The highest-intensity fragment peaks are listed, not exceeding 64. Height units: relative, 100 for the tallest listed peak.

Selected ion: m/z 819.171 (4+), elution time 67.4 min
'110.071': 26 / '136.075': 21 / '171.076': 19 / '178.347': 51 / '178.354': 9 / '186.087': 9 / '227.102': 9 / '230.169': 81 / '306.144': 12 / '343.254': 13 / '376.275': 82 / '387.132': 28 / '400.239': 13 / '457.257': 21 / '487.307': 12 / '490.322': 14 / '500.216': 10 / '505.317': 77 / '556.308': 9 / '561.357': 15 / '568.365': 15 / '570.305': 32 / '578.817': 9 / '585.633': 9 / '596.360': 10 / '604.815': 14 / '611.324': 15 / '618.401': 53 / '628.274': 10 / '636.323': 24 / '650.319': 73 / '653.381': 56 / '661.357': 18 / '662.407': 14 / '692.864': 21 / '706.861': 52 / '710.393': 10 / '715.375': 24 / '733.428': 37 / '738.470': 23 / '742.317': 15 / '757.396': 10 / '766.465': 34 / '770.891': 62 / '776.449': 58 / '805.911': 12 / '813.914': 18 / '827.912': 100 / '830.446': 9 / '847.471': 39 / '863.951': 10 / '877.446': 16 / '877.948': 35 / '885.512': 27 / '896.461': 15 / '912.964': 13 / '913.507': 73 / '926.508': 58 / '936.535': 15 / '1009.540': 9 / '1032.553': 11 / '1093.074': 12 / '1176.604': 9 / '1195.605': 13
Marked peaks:
| m/z | ion |
|---|---|
| 110.07 | imm H |
| 186.09 | GQ internal |
| 227.10 | PE internal |
| 230.17 | cleaved tag |
| 343.25 | b1 |
| 376.28 | y1 |
| 387.13 | PEC(+57.02) internal |
| 457.26 | b6 2+ |
| 487.31 | y2-H2O |
| 490.32 | b2 |
| 500.22 | PEC(+57.02)L internal |
| 505.32 | y2 |
| 561.36 | b3 |
| 570.31 | b8 2+ |
| 618.40 | y3 |
| 628.27 | PEC(+57.02)LQ internal |
| 650.32 | b9 2+ |
| 662.41 | b4 |
| 706.86 | b10 2+ |
| 733.43 | y4 |
| 742.32 | PEC(+57.02)LQN internal |
| 770.89 | b11 2+ |
| 776.45 | b5 |
| 827.91 | b12 2+ |
| 830.45 | y5-NH3 |
| 847.47 | y5 |
| 877.45 | b13 2+ |
| 885.51 | a6 |
| 912.96 | b14 2+ |
| 913.51 | b6 |
| 1032.55 | y7 |
| 1176.60 | y9 |
Assignment: (+229.16)-LFATNHPEC(+57.02)LQNVAVSSGSGQNDLEK(+229.16) 0.99
Chemical formula: C134[13C]8H227N37[15N]2O47S
Backbone bonds with an ion: 20 of 25
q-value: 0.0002
Protein's organism: Homo sapiens
Neutral mass: 3272.655 Da

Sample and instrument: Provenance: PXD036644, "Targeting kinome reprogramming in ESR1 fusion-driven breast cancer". Species listed for the study: Homo sapiens and Mus musculus. Recorded for this sample: material: patient-derived xenograft tumor; clinical group: ER-positive breast cancer; fraction: 04. Protein digestion was performed with trypsin. Spectra were acquired by HCD fragmentation; the instrument was LTQ Orbitrap.